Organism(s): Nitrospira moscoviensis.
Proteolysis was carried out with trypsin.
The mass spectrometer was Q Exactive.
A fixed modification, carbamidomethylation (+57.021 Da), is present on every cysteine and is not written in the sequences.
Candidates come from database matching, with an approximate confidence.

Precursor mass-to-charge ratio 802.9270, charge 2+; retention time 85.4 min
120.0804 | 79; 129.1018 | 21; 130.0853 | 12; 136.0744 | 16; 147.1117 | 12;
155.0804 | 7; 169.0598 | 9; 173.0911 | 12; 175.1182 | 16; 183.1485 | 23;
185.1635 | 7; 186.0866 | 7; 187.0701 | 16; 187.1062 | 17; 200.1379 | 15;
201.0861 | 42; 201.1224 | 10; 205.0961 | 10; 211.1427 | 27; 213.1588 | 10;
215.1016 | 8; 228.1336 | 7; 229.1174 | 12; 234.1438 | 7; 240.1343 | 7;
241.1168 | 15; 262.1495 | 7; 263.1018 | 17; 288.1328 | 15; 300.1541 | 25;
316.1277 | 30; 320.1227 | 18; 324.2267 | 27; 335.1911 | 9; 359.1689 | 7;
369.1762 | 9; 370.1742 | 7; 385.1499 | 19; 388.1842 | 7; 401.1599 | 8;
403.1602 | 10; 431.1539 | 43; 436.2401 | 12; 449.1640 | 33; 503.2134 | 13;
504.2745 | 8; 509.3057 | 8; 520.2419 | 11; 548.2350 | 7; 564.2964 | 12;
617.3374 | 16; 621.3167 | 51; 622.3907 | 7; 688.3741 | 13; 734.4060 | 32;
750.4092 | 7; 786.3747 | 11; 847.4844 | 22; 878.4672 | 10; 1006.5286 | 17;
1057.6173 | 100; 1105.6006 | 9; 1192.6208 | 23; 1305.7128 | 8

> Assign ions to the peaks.
120.08 -> Imm-F, 129.10 -> y1-H2O, 130.09 -> y1-NH3, 147.11 -> y1, 155.08 -> internal AT-H2O, 169.06 -> b2-H2O, 173.09 -> internal AT, 183.15 -> internal PL-CO, 186.09 -> internal GGA, 187.07 -> b2, 187.11 -> internal DV-CO, 205.10 -> internal GF, 211.14 -> internal PL, 215.10 -> internal DV, 228.13 -> internal IGG, 234.14 -> y2, 263.10 -> internal FD, 316.13 -> b3-H2O, 320.12 -> internal GFD, 324.23 -> internal PLL, 335.19 -> y3, 431.15 -> b4-H2O, 436.24 -> y4, 449.16 -> b4, 548.24 -> b5, 564.30 -> y6, 621.32 -> y7, 734.41 -> y8, 847.48 -> y9, 1057.62 -> y11

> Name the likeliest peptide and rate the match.
#1 EGFDVPLLIGGATTSK [firm, 99%]